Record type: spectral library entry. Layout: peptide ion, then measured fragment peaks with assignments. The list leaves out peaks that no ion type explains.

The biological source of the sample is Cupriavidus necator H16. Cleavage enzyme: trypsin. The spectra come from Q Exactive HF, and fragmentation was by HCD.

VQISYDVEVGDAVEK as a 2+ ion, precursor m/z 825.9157
mz 129.102 abund 0.02 = y1-18
mz 130.086 abund 0.01 = y1-17
mz 136.076 abund 0.05 = immonium Y
mz 147.113 abund 0.03 = y1
mz 171.113 abund 0.02 = int(AV)
mz 173.129 abund 0.01 = int(IS-28)
mz 200.140 abund 0.04 = a2
mz 201.124 abund 0.07 = int(IS)
mz 211.108 abund 0.19 = b2-17
mz 214.155 abund 0.03 = int(QI-28)
mz 228.134 abund 1.00 = b2
mz 229.119 abund 0.02 = int(VE)
mz 242.150 abund 0.03 = int(QI)
mz 251.102 abund 0.01 = int(SY)
mz 258.146 abund 0.03 = y2-18
mz 276.155 abund 0.05 = y2
mz 279.098 abund 0.01 = int(YD)
mz 311.171 abund 0.02 = int(QIS-18)
mz 329.183 abund 0.01 = int(QIS)
mz 341.218 abund 0.12 = b3
mz 343.161 abund 0.02 = int(VGDA)
mz 366.130 abund 0.04 = int(SYD)
mz 375.224 abund 0.03 = y3
mz 410.240 abund 0.04 = b4-18
mz 428.250 abund 0.05 = b4
mz 446.261 abund 0.11 = y4
mz 465.197 abund 0.02 = int(SYDV)
mz 479.213 abund 0.03 = int(ISYD)
mz 561.289 abund 0.03 = y5
mz 618.309 abund 0.20 = y6
mz 706.341 abund 0.01 = b6
mz 717.378 abund 0.13 = y7
mz 767.375 abund 0.02 = y14-18^2
mz 767.878 abund 0.03 = y14-18^2 iso1
mz 828.413 abund 0.03 = y8-18
mz 846.420 abund 0.17 = y8
mz 945.488 abund 0.13 = y9
mz 1060.516 abund 0.20 = y10
mz 1223.579 abund 0.15 = y11
mz 1292.604 abund 0.02 = y12-18
mz 1310.612 abund 0.39 = y12
mz 1405.683 abund 0.02 = y13-18
mz 1423.696 abund 0.28 = y13
mz 1534.735 abund 0.02 = y14-17
Chance of being right: 99%

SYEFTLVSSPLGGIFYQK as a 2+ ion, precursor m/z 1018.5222
mz 147.113 abund 0.10 = y1
mz 215.139 abund 0.09 = int(TL)
mz 223.108 abund 0.33 = a2
mz 228.134 abund 0.13 = int(LGG)
mz 249.123 abund 0.09 = int(FT)
mz 251.103 abund 0.29 = b2
mz 258.145 abund 0.11 = y2-17
mz 275.171 abund 0.11 = y2
mz 293.114 abund 0.09 = int(YE)
mz 380.145 abund 0.35 = b3
mz 438.235 abund 0.20 = y3
mz 527.213 abund 0.08 = b4
mz 585.301 abund 0.36 = y4
mz 610.251 abund 0.22 = b5-18
mz 628.261 abund 0.12 = b5
mz 723.334 abund 0.22 = b6-18
mz 755.410 abund 0.10 = y6
mz 812.430 abund 0.23 = y7
mz 822.400 abund 0.08 = b7-18
mz 1022.568 abund 0.71 = y9
mz 1109.605 abund 0.44 = y10
mz 1196.634 abund 1.00 = y11
mz 1295.702 abund 0.50 = y12
mz 1408.789 abund 0.23 = y13
mz 1509.834 abund 0.14 = y14
Chance of being right: 99%

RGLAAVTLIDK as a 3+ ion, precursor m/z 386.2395
mz 84.081 abund 0.16 = immonium K-17
mz 86.097 abund 1.00 = immonium L/I
mz 129.102 abund 0.16 = y1-18
mz 130.086 abund 0.12 = y1-17
mz 143.118 abund 0.07 = int(GL-28)
mz 147.113 abund 0.29 = y1
mz 157.134 abund 0.08 = int(LA-28)
mz 171.113 abund 0.03 = int(GL)
mz 173.129 abund 0.05 = int(VT-28)
mz 185.129 abund 0.04 = int(LA)
mz 187.144 abund 0.24 = int(TL-28)
mz 199.181 abund 0.15 = int(LI-28)
mz 201.124 abund 0.08 = int(VT)
mz 215.139 abund 0.22 = int(TL)
mz 227.176 abund 0.05 = int(LI)
mz 229.118 abund 0.07 = int(ID)
mz 244.129 abund 0.06 = y2-18
mz 262.140 abund 0.43 = y2
mz 299.218 abund 0.04 = a3
mz 327.215 abund 0.12 = b3
mz 335.205 abund 0.04 = b7^2
mz 370.257 abund 0.08 = a4
mz 375.224 abund 0.40 = y3
mz 398.251 abund 0.35 = b4
mz 441.293 abund 0.28 = a5
mz 469.288 abund 0.93 = b5
mz 488.309 abund 0.19 = y4
mz 540.362 abund 0.18 = a6
mz 568.357 abund 0.22 = b6
mz 589.356 abund 0.42 = y5
mz 651.395 abund 0.06 = b7-18
mz 669.403 abund 0.05 = b7
mz 688.423 abund 0.06 = y6
Chance of being right: 99%

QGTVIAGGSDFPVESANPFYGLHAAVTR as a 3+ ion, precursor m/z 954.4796
mz 197.128 abund 0.06 = int(PV)
mz 240.134 abund 0.09 = int(GTV-18)
mz 258.145 abund 0.05 = int(GTV)
mz 269.124 abund 0.21 = b3-18
mz 270.108 abund 0.10 = b3-17
mz 276.166 abund 0.11 = y2
mz 287.135 abund 0.21 = b3
mz 326.171 abund 0.14 = int(PVE)
mz 358.208 abund 0.08 = y3-17
mz 368.193 abund 0.23 = b4-18
mz 369.176 abund 0.32 = b4-17
mz 371.228 abund 0.06 = int(GTVI)
mz 375.235 abund 0.07 = y3
mz 386.203 abund 0.22 = b4
mz 413.203 abund 0.05 = int(PVES)
mz 446.272 abund 0.13 = y4
mz 471.292 abund 0.09 = a5
mz 481.277 abund 0.11 = b5-18
mz 482.260 abund 0.16 = b5-17
mz 499.288 abund 0.09 = b5
mz 517.309 abund 0.16 = y5
mz 552.314 abund 0.11 = b6-18
mz 553.299 abund 0.07 = b6-17
mz 598.282 abund 0.13 = int(PVESAN)
mz 616.332 abund 0.25 = y11^2
mz 654.367 abund 0.27 = y6
mz 673.356 abund 0.05 = y12^2
mz 767.454 abund 0.06 = y7
mz 824.473 abund 0.39 = y8
mz 886.423 abund 0.05 = b10
mz 914.970 abund 0.37 = y17^2
mz 948.808 abund 0.07 = precursor-17^3
mz 987.539 abund 0.26 = y9
mz 1015.484 abund 0.14 = b11-18
mz 1033.494 abund 0.12 = b11
mz 1118.041 abund 0.05 = y21^2
mz 1118.546 abund 0.08 = y21^2 iso1
mz 1134.609 abund 0.09 = y10
mz 1146.555 abund 0.25 = y22^2
mz 1173.565 abund 0.10 = y23-17^2
mz 1182.074 abund 0.36 = y23^2
mz 1231.659 abund 1.00 = y11
mz 1238.616 abund 0.12 = y24^2
mz 1239.120 abund 0.24 = y24^2 iso1
mz 1345.701 abund 0.30 = y12
mz 1416.739 abund 0.14 = y13
mz 1503.769 abund 0.23 = y14
mz 1632.812 abund 0.17 = y15
mz 1731.884 abund 0.05 = y16
mz 1828.937 abund 0.23 = y17
Chance of being right: 99%

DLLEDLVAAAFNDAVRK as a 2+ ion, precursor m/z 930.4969
mz 201.123 abund 0.15 = a2
mz 227.175 abund 0.03 = int(LL)
mz 229.118 abund 0.35 = b2
mz 243.134 abund 0.08 = int(LE)
mz 245.077 abund 0.02 = int(ED)
mz 303.214 abund 0.05 = y2
mz 328.186 abund 0.03 = int(DLV)
mz 342.202 abund 0.22 = b3
mz 358.161 abund 0.21 = int(LED)
mz 443.250 abund 0.03 = a4
mz 457.229 abund 0.05 = int(EDLV)
mz 471.244 abund 0.14 = b4
mz 473.319 abund 0.11 = y4
mz 531.787 abund 0.02 = y10^2
mz 568.261 abund 0.10 = b5-18
mz 586.272 abund 0.30 = b5
mz 588.346 abund 0.03 = y5
mz 637.863 abund 0.03 = y12^2
mz 638.368 abund 0.03 = y12^2 iso1
mz 671.360 abund 0.08 = a6
mz 681.344 abund 0.05 = b6-18
mz 695.380 abund 0.04 = y13^2
mz 699.356 abund 0.28 = b6
mz 702.389 abund 0.09 = y6
mz 759.898 abund 0.05 = y14^2
mz 760.400 abund 0.07 = y14^2 iso1
mz 780.409 abund 0.03 = b7-18
mz 798.424 abund 0.12 = b7
mz 816.442 abund 0.06 = y15^2
mz 849.458 abund 0.22 = y7
mz 869.460 abund 0.08 = b8
mz 872.979 abund 0.02 = y16^2
mz 920.495 abund 0.38 = y8
mz 940.499 abund 0.04 = b9
mz 991.532 abund 0.52 = y9
mz 1045.545 abund 0.04 = y10-17
mz 1062.569 abund 1.00 = y10
mz 1161.637 abund 0.50 = y11
mz 1274.722 abund 0.13 = y12
mz 1389.749 abund 0.19 = y13
mz 1518.792 abund 0.15 = y14
Chance of being right: 99%